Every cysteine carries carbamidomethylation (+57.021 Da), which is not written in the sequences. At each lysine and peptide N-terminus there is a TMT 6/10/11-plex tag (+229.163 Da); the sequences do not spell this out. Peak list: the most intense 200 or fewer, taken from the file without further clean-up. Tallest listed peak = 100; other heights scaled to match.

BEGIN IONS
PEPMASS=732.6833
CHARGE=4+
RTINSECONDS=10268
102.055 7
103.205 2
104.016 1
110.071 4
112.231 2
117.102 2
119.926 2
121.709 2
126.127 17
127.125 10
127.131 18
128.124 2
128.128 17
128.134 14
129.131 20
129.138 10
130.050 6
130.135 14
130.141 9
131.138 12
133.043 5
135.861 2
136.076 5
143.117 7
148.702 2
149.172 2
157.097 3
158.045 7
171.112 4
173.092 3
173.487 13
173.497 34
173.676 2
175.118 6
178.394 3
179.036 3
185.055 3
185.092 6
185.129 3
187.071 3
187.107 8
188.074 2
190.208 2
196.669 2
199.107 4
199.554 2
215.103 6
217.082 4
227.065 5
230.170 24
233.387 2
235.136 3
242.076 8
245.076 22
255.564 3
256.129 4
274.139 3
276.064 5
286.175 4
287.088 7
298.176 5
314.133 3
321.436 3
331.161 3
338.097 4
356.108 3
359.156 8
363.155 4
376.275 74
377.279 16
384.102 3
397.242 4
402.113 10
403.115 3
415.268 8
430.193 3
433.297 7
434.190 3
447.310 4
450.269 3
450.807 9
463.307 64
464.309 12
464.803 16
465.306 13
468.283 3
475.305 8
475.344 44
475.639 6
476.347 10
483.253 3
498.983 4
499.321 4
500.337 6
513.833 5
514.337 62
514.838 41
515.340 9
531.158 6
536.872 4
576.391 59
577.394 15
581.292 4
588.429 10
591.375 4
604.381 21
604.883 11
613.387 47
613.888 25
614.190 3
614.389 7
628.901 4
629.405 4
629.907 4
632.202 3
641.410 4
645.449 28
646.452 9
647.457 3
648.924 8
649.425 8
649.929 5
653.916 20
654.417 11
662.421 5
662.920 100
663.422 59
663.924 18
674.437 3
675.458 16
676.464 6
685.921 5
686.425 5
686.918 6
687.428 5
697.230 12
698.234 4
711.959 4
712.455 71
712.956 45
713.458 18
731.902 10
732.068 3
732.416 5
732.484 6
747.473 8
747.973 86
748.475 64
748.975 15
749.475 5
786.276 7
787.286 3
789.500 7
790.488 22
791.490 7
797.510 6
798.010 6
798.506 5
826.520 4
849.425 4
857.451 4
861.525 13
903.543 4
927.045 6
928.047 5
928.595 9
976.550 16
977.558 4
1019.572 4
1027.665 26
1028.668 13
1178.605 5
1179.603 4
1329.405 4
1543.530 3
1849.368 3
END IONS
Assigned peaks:
y1+ +K	376.275
y2+ +S	463.307
y3+ +L	576.391
y4+ +V	675.458
y5+ +D	790.488
y6+ +A	861.525
y7+ +D	976.550
b3++ +KQN	415.268
b4+ +V	928.595
b4++	464.803
b5+ +V	1027.665
b5++	514.337
b7++ +PT	613.387
b8++ +V	662.920
b9++ +V	712.455
b10++ +A	747.973
b11++ +V	797.510
b14++ +GSD	927.045
b7-H2O++	604.381
b8-H2O++	653.916
internal VA-CO	143.117
internal VG	157.097
internal VA	171.112
internal DA	187.071
internal DV-CO	187.107
internal PT	199.107
internal DV	215.103
internal VPT	298.176
internal VGSD	359.156
internal VVPT	397.242
internal PTVVA	468.283
intact tag	230.170
reporter ion	126.127
reporter ion	127.125
reporter ion	127.131
reporter ion	128.124
reporter ion	128.128
reporter ion	128.134
reporter ion	129.131
reporter ion	129.138
reporter ion	130.135
reporter ion	130.141
reporter ion	131.138
y1+ M+1	377.279
y2+ M+1	464.309
b4++ M+1	465.306
b5++ M+1	514.838
b5++ M+2	515.340
y3+ M+1	577.394
b7-H2O++ M+1	604.883
b7++ M+1	613.888
b7++ M+2	614.389
b8-H2O++ M+1	654.417
b8++ M+1	663.422
b8++ M+2	663.924
y4+ M+1	676.464
b9++ M+1	712.956
b9++ M+2	713.458
b10++ M+1	748.475
b10++ M+2	748.975
b10++ M+3	749.475
y5+ M+1	791.490
b11++ M+1	798.010
b11++ M+2	798.506
y7+ M+1	977.558
b5+ M+1	1028.668
Shortlist:
1) KQNVVPTVVAVGSDVDADVLSK (confidence 99%)
Formula: C121[13C]12H226N29[15N]3O40; Mass error: +3.2 ppm; Matched intensity: 69%; Bond coverage: 16 of 21; Order not shown by the fragments: K1-N3, P6-T7, G12-D14

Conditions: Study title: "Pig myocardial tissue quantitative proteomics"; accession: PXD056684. Sample from Sus scrofa domesticus. Sample conditions: strain: Large White; material: myocardial tissue. Digest: trypsin. Fragmentation: HCD; instrument: Orbitrap Fusion.